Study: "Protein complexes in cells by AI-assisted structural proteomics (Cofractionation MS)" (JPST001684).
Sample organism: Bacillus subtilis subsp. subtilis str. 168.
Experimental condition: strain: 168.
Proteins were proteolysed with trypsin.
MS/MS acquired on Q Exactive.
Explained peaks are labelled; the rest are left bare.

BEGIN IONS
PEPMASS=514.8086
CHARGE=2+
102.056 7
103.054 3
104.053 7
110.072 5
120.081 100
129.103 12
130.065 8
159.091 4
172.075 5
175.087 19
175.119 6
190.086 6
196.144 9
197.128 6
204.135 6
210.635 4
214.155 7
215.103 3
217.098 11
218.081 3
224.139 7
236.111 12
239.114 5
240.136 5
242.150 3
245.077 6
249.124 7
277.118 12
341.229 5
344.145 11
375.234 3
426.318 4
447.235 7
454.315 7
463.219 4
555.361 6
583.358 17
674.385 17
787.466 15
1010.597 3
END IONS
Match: no reliable match
Observed mass: 1027.603 Da